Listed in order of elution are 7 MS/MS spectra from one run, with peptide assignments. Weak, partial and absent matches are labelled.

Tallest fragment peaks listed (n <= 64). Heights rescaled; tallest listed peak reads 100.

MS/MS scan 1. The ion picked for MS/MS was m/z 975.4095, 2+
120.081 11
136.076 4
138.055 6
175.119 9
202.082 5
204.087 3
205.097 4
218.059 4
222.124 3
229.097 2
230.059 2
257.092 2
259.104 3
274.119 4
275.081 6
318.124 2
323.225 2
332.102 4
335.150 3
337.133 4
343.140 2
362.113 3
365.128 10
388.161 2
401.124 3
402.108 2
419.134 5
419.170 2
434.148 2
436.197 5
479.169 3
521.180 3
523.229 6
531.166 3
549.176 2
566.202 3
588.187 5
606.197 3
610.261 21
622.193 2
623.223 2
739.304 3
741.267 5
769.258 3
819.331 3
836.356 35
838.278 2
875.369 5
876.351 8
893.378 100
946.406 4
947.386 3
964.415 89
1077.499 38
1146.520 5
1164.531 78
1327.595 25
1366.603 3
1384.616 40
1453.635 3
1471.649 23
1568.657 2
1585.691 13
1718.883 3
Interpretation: FGC[Carbamidomethyl]NSGYSLAGPESSTC[Carbamidomethyl]R
Confidence in the match: 99%
Mods: carbamidomethylation on C3 and carbamidomethylation on C17
Molecular formula: C79H120N24O30S2
Bond coverage: 16 of 17
Order not shown by the fragments: F1-G2
Ion assignments: 120.081 = immonium F, 136.076 = immonium Y, 175.119 = y1, 202.082 = int(NS), 205.097 = b2, 218.059 = int(GC[Carbamidomethyl]), 259.104 = int(NSG), 275.081 = int(C[Carbamidomethyl]N), 318.124 = y2-NH3, 332.102 = int(GC[Carbamidomethyl]N), 335.150 = y2, 337.133 = a3, 362.113 = int(C[Carbamidomethyl]NS), 365.128 = b3, 419.134 = int(GC[Carbamidomethyl]NS), 419.170 = y3-NH3, 436.197 = y3, 479.169 = b4, 523.229 = y4, 549.176 = b5-NH3, 566.202 = b5, 606.197 = b6-NH3, 610.261 = y5, 623.223 = b6, 739.304 = y6, 769.258 = b7-NH3, 819.331 = y7-NH3, 836.356 = y7, 875.369 = y8-H2O, 876.351 = y8-NH3, 893.378 = y8, 946.406 = y9-H2O, 947.386 = y9-NH3, 964.415 = y9, 1077.499 = y10, 1146.520 = y11-H2O, 1164.531 = y11, 1327.595 = y12, 1366.603 = y13-H2O, 1384.616 = y13, 1453.635 = y14-H2O, 1471.649 = y14, 1568.657 = y15-NH3, 1585.691 = y15

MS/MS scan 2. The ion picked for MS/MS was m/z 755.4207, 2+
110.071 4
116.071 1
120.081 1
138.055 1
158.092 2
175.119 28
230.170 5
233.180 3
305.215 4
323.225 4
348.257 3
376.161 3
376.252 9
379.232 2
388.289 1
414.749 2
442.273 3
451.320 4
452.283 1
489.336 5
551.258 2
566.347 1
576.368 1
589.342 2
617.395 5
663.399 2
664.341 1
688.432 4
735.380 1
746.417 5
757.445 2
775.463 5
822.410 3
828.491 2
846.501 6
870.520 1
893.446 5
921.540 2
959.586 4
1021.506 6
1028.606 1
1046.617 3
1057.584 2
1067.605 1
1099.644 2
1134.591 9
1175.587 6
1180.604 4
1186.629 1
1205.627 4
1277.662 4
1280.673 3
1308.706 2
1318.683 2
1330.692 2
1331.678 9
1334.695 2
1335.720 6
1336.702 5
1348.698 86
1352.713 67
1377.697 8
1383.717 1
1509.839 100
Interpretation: [TMTpro]-ALQASALSAW[Dioxidation]R
Confidence in the match: 90%
Mods: a TMTpro tag on the N-terminus and dioxidation on W10
Molecular formula: C60[13C]7H109N17[15N]2O20
Bond coverage: 9 of 10
Order not shown by the fragments: A9-W10
Ion assignments: 158.092 = y1-NH3, 175.119 = y1, 305.215 = cleaved tag, 348.257 = a1, 376.161 = y2-NH3, 376.252 = b1, 489.336 = b2, 551.258 = y4, 617.395 = b3, 664.341 = y5, 688.432 = b4, 735.380 = y6, 746.417 = prec-H2O 2+, 775.463 = b5, 822.410 = y7, 828.491 = b6-H2O, 846.501 = b6, 893.446 = y8, 959.586 = b7, 1021.506 = y9, 1028.606 = b8-H2O, 1046.617 = b8, 1099.644 = b9-H2O, 1134.591 = y10, 1335.720 = b10, 1509.839 = prec

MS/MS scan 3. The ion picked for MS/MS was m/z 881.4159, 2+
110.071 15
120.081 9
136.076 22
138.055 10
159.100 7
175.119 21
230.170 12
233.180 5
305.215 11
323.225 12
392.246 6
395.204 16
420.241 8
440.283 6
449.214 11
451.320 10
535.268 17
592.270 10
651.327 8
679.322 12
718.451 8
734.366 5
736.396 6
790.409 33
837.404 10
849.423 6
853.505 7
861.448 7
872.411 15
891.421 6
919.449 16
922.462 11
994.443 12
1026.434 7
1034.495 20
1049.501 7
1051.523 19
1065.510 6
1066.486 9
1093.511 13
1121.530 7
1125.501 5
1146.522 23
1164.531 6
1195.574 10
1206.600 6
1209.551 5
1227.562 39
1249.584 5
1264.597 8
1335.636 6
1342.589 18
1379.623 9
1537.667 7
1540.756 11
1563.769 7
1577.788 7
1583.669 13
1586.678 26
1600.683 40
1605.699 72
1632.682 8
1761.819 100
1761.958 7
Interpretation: [TMTpro]-DDGSW[Dioxidation]EVIEGYR
Confidence in the match: 85%
Runners-up: other (15%)
Mods: a TMTpro tag on the N-terminus and dioxidation on W5
Molecular formula: C70[13C]7H113N17[15N]2O28
Bond coverage: 7 of 11
Order not shown by the fragments: G3-S4, W5-E6, I8-E9, G10-Y11
Ion assignments: 136.076 = immonium Y, 175.119 = y1, 305.215 = cleaved tag, 392.246 = a1, 395.204 = y3, 420.241 = b1, 535.268 = b2, 651.327 = a4, 679.322 = b4, 736.396 = y6, 872.411 = prec-H2O 2+, 1026.434 = b6, 1065.510 = y8-H2O, 1066.486 = y8-NH3, 1125.501 = b7, 1209.551 = y10-H2O, 1227.562 = y10, 1342.589 = y11, 1761.819 = prec

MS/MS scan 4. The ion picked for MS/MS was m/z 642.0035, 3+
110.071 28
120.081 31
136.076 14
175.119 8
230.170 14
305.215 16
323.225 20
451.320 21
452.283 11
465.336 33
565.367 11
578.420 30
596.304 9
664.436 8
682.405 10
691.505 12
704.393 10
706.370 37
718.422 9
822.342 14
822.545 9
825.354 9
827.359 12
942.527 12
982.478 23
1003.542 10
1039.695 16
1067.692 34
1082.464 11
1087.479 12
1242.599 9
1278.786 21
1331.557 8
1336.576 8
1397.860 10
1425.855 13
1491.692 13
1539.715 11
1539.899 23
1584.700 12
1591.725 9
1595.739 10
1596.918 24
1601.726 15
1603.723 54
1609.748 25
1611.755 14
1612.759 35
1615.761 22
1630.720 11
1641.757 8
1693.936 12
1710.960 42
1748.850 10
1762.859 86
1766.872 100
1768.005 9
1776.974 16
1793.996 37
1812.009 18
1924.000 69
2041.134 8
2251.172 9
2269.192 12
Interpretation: [TMTpro]-FLVYDYDSSGK[TMTpro] with a sodium ion in place of a proton (+21.982 Da); the site is not settled
Confidence in the match: 40%
Runners-up: other (60%)
Ion assignments: 120.081 = immonium F, 136.076 = immonium Y, 305.215 = cleaved tag, 451.320 = y1, 452.283 = b1, 565.367 = b2, 664.436 = b3, 682.405 = y4, 942.527 = b5, 982.478 = y6, 1242.599 = b7, 1924.000 = prec

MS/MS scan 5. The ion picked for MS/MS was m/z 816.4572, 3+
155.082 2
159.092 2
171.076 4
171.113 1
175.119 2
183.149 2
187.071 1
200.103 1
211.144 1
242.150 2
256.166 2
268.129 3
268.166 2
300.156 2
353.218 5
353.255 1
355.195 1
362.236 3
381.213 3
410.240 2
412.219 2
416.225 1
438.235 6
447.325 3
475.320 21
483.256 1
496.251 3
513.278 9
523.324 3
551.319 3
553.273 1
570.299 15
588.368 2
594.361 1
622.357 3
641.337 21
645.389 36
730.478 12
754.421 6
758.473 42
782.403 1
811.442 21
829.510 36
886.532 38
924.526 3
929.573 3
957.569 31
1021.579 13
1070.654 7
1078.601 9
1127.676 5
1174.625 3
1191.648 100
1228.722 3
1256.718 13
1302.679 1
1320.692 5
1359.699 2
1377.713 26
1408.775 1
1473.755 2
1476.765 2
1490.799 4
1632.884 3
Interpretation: [TMTpro]-GLP[Oxidation]GIAGALGEP[Oxidation]GPLGIAGPP[Oxidation]GAR
Confidence in the match: 75%
Runners-up: other (25%)
Ion assignments: 155.082 = int(GP), 171.076 = int(P[Oxidation]G), 171.113 = int(GI), 175.119 = y1, 183.149 = int(PL-CO), 187.071 = int(GE), 200.103 = y4-NH3 2+, 211.144 = int(PL), 242.150 = int(GIA), 268.129 = int(P[Oxidation]GP), 268.166 = int(GPL), 300.156 = int(LGE), 355.195 = int(P[Oxidation]GIA), 362.236 = b1, 381.213 = int(P[Oxidation]GPL), 412.219 = int(P[Oxidation]GIAG), 416.225 = y4, 438.235 = int(P[Oxidation]GPLG), 447.325 = a2, 475.320 = b2, 483.256 = int(P[Oxidation]GIAGA), 496.251 = y5-NH3, 513.278 = y5, 551.319 = int(P[Oxidation]GPLGI), 553.273 = y6-NH3, 570.299 = y6, 588.368 = b3, 641.337 = y7, 645.389 = b4, 730.478 = a5, 754.421 = y8, 758.473 = b5, 811.442 = y9, 829.510 = b6, 886.532 = b7, 924.526 = y10, 929.573 = a8, 957.569 = b8, 1021.579 = y11, 1070.654 = b9, 1078.601 = y12, 1127.676 = b10, 1174.625 = y13-NH3, 1191.648 = y13, 1228.722 = a11, 1256.718 = b11, 1302.679 = y14-H2O, 1320.692 = y14, 1359.699 = y15-H2O, 1377.713 = y15, 1408.775 = b13-H2O, 1490.799 = y16

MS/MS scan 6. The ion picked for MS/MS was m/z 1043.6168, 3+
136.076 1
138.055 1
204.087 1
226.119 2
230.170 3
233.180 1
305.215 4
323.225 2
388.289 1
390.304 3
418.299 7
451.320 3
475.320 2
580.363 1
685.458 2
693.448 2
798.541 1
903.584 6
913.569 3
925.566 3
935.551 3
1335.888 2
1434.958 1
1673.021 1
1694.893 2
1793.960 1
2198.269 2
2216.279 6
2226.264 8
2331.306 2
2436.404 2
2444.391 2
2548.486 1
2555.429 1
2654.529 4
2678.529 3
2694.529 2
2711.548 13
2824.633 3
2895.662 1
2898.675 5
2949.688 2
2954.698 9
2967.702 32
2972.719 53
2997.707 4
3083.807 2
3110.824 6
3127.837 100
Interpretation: [TMTpro]-IGPILDNSTLQSEVK[TMTpro]PILEK[TMTpro], carrying a sodium ion in place of a proton (+21.982 Da) at an undetermined site
Confidence in the match: 90%
Ion assignments: 305.215 = cleaved tag, 390.304 = a1, 418.299 = b1, 451.320 = y1, 475.320 = b2, 580.363 = y2, 685.458 = b4, 693.448 = y3, 798.541 = b5, 903.584 = y5, 913.569 = b6, 1335.888 = y6, 1434.958 = y7, 1673.021 = y9, 1694.893 = b13, 1793.960 = b14, 2198.269 = y14-H2O, 2216.279 = y14, 2226.264 = b15, 2331.306 = y15, 2436.404 = b17, 2444.391 = y16, 2654.529 = y18, 2678.529 = b19, 2694.529 = y19-NH3, 2711.548 = y19

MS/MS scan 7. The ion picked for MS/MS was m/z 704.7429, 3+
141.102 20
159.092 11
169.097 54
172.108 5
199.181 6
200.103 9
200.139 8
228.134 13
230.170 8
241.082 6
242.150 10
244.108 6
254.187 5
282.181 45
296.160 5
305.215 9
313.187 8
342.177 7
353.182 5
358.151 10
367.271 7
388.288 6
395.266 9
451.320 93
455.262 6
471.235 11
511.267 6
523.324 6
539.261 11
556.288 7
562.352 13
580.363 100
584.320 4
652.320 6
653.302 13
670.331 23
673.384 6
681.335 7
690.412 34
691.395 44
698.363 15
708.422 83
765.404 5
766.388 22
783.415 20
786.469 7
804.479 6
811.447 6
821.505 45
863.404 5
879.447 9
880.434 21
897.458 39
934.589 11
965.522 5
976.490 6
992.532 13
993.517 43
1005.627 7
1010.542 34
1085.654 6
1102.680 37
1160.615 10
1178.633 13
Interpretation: QAIGWNINIPALLQEK[TMTpro]
Confidence in the match: 99%
Mods: a TMTpro tag on K16
Molecular formula: C91[13C]7H159N23[15N]2O26
Bond coverage: 13 of 15
Order not shown by the fragments: Q1-A2, G4-W5
Ion assignments: 141.102 = int(PA-CO), 159.092 = immonium W, 169.097 = int(PA), 172.108 = a2, 200.103 = b2, 200.139 = int(NI-CO), 228.134 = int(NI), 242.150 = int(LQ), 244.108 = int(GW), 282.181 = int(IPA), 296.160 = b3-NH3, 305.215 = cleaved tag, 313.187 = b3, 342.177 = int(NIN), 353.182 = b4-NH3, 358.151 = int(GWN), 395.266 = int(IPAL), 451.320 = y1, 455.262 = int(NINI), 471.235 = int(IGWN), 523.324 = int(PALLQ), 539.261 = b5-NH3, 556.288 = b5, 562.352 = y2-H2O, 580.363 = y2, 652.320 = b6-H2O, 653.302 = b6-NH3, 670.331 = b6, 690.412 = y3-H2O, 691.395 = y3-NH3, 708.422 = y3, 765.404 = b7-H2O, 766.388 = b7-NH3, 783.415 = b7, 804.479 = y4-NH3, 821.505 = y4, 879.447 = b8-H2O, 880.434 = b8-NH3, 897.458 = b8, 934.589 = y5, 992.532 = b9-H2O, 993.517 = b9-NH3, 1005.627 = y6, 1010.542 = b9, 1085.654 = y7-NH3, 1102.680 = y7, 1160.615 = b11-H2O, 1178.633 = b11

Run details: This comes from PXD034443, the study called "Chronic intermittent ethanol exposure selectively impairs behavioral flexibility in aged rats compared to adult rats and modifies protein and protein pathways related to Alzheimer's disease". The sample was prepared from Rattus norvegicus. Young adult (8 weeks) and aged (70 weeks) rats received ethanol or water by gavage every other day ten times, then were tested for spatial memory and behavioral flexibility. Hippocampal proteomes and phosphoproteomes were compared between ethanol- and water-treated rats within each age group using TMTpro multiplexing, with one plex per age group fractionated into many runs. Conditions of this sample: material: hippocampus; time: young adult (8 weeks old at start); tmt mix: ethanol gavage and water gavage rats; fraction: 10. Proteins were cut into peptides with trypsin. Acquisition was done on Q Exactive HF.